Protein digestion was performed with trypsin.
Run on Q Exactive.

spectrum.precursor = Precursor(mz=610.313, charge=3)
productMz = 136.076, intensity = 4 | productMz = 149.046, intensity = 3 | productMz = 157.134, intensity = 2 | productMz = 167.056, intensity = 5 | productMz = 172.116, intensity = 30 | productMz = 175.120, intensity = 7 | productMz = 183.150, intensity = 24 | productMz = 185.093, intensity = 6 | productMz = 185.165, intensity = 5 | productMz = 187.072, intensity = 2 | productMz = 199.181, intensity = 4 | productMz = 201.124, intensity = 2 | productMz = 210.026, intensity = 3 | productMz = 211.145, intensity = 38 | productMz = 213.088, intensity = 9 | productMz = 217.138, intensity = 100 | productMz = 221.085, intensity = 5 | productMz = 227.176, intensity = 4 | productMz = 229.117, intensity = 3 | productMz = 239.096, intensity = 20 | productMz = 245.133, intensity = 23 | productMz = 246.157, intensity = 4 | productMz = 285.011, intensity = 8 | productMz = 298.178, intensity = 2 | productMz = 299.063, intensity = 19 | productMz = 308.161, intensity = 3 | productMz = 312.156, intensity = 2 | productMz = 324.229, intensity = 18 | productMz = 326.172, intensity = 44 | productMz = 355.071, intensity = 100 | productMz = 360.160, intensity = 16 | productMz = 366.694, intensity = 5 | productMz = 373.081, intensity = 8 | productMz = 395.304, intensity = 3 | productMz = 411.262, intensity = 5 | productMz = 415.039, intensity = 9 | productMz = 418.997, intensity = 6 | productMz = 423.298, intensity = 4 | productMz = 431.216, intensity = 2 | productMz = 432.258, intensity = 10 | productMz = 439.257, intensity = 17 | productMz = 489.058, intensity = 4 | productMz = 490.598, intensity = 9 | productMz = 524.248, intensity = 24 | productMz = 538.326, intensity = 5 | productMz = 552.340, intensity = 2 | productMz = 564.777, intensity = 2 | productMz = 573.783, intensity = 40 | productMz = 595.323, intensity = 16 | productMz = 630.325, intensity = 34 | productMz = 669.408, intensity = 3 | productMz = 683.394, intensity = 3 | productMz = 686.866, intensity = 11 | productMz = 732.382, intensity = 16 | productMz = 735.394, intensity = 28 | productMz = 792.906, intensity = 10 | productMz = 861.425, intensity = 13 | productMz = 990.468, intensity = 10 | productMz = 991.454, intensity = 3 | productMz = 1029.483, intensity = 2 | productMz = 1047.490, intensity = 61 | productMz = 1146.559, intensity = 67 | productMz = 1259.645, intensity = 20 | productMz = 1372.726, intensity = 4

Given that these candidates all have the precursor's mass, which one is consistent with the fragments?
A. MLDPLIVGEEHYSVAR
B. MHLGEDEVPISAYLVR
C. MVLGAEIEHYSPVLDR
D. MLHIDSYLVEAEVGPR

Candidate A: MLDPLIVGEEHYSVAR. How many b and y ions does each candidate match? 21 for A, 1 for B, 1 for C and 3 for D.

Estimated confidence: 0.99
Peaks accounted for:
136.076  imm Y
175.120  y1
183.150  int. PL-CO
185.093  int. DP-CO
187.072  int. GE
199.181  int. LI-CO
201.124  int. LD-CO
211.145  int. PL
213.088  int. DP
217.138  a2
227.176  int. LI
229.117  int. LD
245.133  b2
246.157  y2
324.229  int. PLI
326.172  int. LDP
360.160  b3
366.694  y6++
423.298  int. PLIV
431.216  y7++
432.258  y4
439.257  int. LDPL
490.598  y13+++
524.248  y9++
564.777  y10-H2O++
573.783  y10++
595.323  y5
630.325  y11++
686.866  y12++
732.382  y6
735.394  y13++
792.906  y14++
861.425  y7
990.468  y8
1029.483  y9-H2O
1047.490  y9
1146.559  y10
1259.645  y11
1372.726  y12